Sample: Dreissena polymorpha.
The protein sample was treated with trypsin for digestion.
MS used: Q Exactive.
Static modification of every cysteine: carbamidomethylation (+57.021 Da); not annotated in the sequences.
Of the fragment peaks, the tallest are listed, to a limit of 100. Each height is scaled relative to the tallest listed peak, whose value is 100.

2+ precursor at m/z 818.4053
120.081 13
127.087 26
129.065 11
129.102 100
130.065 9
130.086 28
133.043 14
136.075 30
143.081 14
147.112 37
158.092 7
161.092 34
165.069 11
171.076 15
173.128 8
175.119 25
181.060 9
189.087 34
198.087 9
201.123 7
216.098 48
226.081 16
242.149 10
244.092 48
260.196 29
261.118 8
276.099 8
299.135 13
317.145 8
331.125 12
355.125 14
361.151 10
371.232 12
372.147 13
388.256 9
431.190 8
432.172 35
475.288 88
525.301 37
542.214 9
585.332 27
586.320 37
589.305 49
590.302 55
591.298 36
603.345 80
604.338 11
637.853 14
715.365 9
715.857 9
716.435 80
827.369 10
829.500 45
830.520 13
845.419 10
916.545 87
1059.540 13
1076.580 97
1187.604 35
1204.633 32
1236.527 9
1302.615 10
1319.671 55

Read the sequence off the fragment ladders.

Neutral precursor mass: 1634.796 Da, from m/z 818.4053 at charge 2+.

y ions, from the C-terminus, starting at water plus a proton (19.018):
y1 147.112: +128.094 = K
y2 260.196: +113.084 = L/I
y3 388.256: +128.060 = Q
y4 475.288: +87.032 = S
y5 603.345: +128.057 = Q
y6 716.435: +113.090 = L/I
y8 916.545: +200.110 = a gap, perhaps L/I + S, or T + V
y9 1076.580: +160.035 = C(+57.02)
y10 1204.633: +128.053 = Q
y11 1319.671: +115.038 = D
Going from the last y ion to the whole peptide (MH+): 316.13 = a gap, perhaps C(+57.02) + R

The b ladder begins at 1.007 (a proton) and is read from the N-terminus:
b2 189.087: +188.080 = a gap, perhaps G + M, or S + T
b3 317.145: +128.058 = Q
b4 432.172: +115.027 = D

Partial sequence: [188.080 Da]QDQC[200.110 Da]LQSQLK. Any L could be I.

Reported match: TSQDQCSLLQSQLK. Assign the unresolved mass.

Gap 188.080 -> TS (188.080)
Gap 200.110 -> SL (200.116)
Peptide mass: 1634.793 Da (calculated).

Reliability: very high, 99%
Identified fragments: y1+ (147.112), y2+ (260.196), y3+ (388.256), y4+ (475.288), y5+ (603.345), y6+ (716.435), y8+ (916.545), y9+ (1076.580), y10+ (1204.633), y11+ (1319.671), b2+ (189.087), b3+ (317.145), b4+ (432.172), y1-H2O+ (129.102), y1-NH3+ (130.086), y3-NH3+ (371.232), y5-H2O+ (585.332), y5-NH3+ (586.320), y9-NH3+ (1059.540), y10-NH3+ (1187.604), y12-H2O++ (715.365), y12-NH3++ (715.857), b2-H2O+ (171.076), b3-H2O+ (299.135), a2+ (161.092), int. SL-CO (173.128), int. SQ-H2O (198.087), int. SL (201.123), int. SQ (216.098), int. LQ (242.149), int. QD (244.092), int. SQD (331.125), int. CSL (361.151), C(cam) immonium (133.043)